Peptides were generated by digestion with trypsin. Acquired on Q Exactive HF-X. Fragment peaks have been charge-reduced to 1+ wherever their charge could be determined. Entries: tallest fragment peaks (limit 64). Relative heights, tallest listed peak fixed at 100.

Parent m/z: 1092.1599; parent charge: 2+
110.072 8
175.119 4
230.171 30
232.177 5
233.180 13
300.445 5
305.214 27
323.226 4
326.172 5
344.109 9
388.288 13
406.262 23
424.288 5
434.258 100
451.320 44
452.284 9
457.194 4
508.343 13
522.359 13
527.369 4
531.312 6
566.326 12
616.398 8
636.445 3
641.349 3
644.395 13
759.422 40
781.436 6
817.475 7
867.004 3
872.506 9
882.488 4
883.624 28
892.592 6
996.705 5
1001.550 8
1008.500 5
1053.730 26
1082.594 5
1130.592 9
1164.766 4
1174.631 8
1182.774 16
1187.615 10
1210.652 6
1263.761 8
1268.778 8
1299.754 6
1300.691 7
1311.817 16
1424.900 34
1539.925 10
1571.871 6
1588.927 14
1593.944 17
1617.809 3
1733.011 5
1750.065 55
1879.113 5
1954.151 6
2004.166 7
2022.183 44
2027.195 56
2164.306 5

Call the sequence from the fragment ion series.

The precursor appears at m/z 1092.1599 with charge 2+; its neutral mass is 2182.305 Da.

Take water plus a proton (19.018) as the start and read the y series from the C-terminus:
y1 451.320: +432.302 = K(+304.21)
y2 883.624: +432.304 = K(+304.21)
y3 996.705: +113.081 = L/I
y4 1053.730: +57.025 = G
y5 1182.774: +129.044 = E
y6 1311.817: +129.043 = E
y7 1424.900: +113.083 = L/I
y8 1539.925: +115.025 = D
y10 1750.065: +210.140 = a gap consistent with L/I + P
MH+ - last y ion: 433.25 = E with the terminal +304.21

The b ladder begins at 1.007 (a proton) and is read from the N-terminus:
b1 434.258: +433.251 = E with the terminal +304.21
b2 531.312: +97.054 = P
b3 644.395: +113.083 = L/I
b4 759.422: +115.027 = D
b5 872.506: +113.084 = L/I
b6 1001.550: +129.044 = E
b7 1130.592: +129.042 = E
b8 1187.615: +57.023 = G
b9 1300.691: +113.076 = L/I
b10 1733.011: +432.320 = K(+304.21)
Last b ion to whole peptide (MH+, less water): 432.29 = K(+304.21)

Matched to [+304.2071]-EPIDIEEGIK[+304.2071]K[+304.2071], 2182.303 Da calc. Caveat: nothing in these steps tells L from I.

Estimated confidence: near certain, 99%
Matched peaks: y1 = 451.320, y2 = 883.624, y3 = 996.705, y4 = 1053.730, y5 = 1182.774, y6 = 1311.817, y7 = 1424.900, y8 = 1539.925, y10 = 1750.065, b1 = 434.258, b2 = 531.312, b3 = 644.395, b4 = 759.422, b5 = 872.506, b6 = 1001.550, b7 = 1130.592, b8 = 1187.615, b9 = 1300.691, b10 = 1733.011, b10++ = 867.004, y5-H2O = 1164.766, a1 = 406.262, a3 = 616.398, PID internal = 326.172, cleaved tag = 305.214